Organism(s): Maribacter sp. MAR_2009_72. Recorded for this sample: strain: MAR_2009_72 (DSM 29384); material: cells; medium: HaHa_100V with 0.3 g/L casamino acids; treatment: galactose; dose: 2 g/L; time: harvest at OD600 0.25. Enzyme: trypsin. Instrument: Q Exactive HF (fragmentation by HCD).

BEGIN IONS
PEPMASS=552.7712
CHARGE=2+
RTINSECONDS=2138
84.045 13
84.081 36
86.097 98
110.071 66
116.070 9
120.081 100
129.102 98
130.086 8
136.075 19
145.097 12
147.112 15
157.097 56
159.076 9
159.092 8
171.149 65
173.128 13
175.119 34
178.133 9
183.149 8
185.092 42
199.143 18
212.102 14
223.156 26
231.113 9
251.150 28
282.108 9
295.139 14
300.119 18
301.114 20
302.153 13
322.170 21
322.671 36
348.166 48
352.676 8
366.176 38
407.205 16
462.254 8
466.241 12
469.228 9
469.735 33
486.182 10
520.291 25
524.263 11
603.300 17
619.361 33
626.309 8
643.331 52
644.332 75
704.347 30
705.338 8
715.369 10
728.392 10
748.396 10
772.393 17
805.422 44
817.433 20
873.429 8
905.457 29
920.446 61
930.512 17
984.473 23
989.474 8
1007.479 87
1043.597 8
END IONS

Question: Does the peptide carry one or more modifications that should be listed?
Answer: The answer is no.

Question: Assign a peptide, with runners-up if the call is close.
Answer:
  PSDGEVLTMR (99%)

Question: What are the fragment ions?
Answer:
- immonium L/I, 86.097
- y9, 1007.479
- y8, 920.446
- a2, 157.097
- y7, 805.422
- b2, 185.092
- y1, 175.119
- y5, 619.361
- y4, 520.291
- b3, 300.119
- y3, 407.205
- immonium E-H2O, 84.045
- y6, 748.396
- b5, 486.182
- b3-H2O, 282.108
- y9-H2O, 989.474

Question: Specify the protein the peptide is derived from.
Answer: Polyribonucleotide nucleotidyltransferase (pnp, A0A1H4JFC2, Maribacter dokdonensis), residues 85 to 94; the same sequence is also encoded elsewhere (other genes: 1).